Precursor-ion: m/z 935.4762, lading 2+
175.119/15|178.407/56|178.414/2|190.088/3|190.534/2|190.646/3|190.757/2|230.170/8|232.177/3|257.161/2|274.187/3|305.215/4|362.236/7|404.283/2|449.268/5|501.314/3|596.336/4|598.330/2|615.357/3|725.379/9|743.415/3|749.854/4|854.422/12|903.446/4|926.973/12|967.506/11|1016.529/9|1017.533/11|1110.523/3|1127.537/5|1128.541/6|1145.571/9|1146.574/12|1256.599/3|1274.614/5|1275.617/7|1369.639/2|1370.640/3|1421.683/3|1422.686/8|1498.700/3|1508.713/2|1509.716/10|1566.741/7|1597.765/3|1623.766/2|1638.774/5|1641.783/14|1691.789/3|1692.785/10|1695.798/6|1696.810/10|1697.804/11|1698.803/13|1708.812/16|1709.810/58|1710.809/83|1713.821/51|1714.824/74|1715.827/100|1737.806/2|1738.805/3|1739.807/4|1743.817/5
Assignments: 175.119 is y1 | 274.187 is y2 | 501.314 is y4 | 615.357 is y5 | 743.415 is y6 | 903.446 is y7 | 1016.529 is y8 | 1145.571 is y9 | 1274.614 is y10 | 1421.683 is y11 | 1508.713 is y12 | 362.236 is b1 | 449.268 is b2 | 596.336 is b3 | 725.379 is b4 | 854.422 is b5 | 967.506 is b6 | 1127.537 is b7 | 1369.639 is b9 | 257.161 is y2-17 | 598.330 is y5-17 | 1128.541 is y9-17 | 1256.599 is y10-18 | 305.215 is intact tag | 1017.533 is y8 isotope | 1146.574 is y9 isotope | 1275.617 is y10 isotope | 1370.640 is b9 isotope
First choice: (tmtpro)-GSFEELC(cam)QNQVVR, firm, 99%
Precursor error: +0.2 ppm | Bonds covered: 11 of 12 | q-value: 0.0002 | Protein: Long-chain-fatty-acid--CoA ligase 5 (ACSL5, Q9ULC5) | Location: 604-616 | Neutral mass: 1868.938 Da | Stretches of unproven order: Q10-V11

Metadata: Source organism: Homo sapiens. Conditions of this sample: strain: HCT116; material: cell lysate; extract: soluble fraction after 48-58 °C heat gradient; multiplexed treatments: water control, O-acetyl-ADP-ribose, ADP-ribose, nicotinamide, NAD, AMP (1 mM each). The enzyme used for digestion was trypsin. Acquisition details: instrument Orbitrap Fusion Lumos, fragmentation HCD.